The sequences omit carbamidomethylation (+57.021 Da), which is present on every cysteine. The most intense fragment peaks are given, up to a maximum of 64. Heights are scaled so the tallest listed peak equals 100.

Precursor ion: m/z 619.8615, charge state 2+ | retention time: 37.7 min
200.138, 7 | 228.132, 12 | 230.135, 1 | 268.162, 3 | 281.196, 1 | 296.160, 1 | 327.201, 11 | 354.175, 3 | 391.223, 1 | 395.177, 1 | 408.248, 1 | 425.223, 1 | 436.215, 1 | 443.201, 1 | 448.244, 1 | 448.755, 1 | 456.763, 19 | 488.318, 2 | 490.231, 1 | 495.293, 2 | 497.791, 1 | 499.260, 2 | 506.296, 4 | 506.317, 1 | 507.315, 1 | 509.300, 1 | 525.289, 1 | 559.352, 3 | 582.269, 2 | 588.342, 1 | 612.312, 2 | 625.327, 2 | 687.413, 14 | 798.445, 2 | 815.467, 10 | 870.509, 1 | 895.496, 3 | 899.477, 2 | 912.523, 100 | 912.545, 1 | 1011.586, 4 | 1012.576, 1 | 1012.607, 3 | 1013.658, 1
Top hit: NLVPQQATVIR, probability 99%
Modifications: none
Elemental formula: C54H95N17O16
Monoisotopic mass: 1237.7143 Da
Explained intensity: 83%
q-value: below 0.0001
Protein's organism: Homo sapiens
Explained peaks:
  200.138 a(2)
  228.132 b(2)
  327.201 b(3)
  354.175 PQQ internal
  456.763 y(8)(2+)
  488.318 y(4)
  506.296 y(9)(2+)
  559.352 y(5)
  625.327 PQQATV internal
  687.413 y(6)
  798.445 y(7)-NH3
  815.467 y(7)
  895.496 y(8)-NH3
  912.523 y(8)
  1011.586 y(9)

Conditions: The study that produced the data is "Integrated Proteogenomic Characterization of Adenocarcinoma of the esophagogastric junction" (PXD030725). Sample origin: Homo sapiens. Sample details: material: esophagogastric junction tissue. The digestion used trypsin. For these measurements the instrument was autoflex.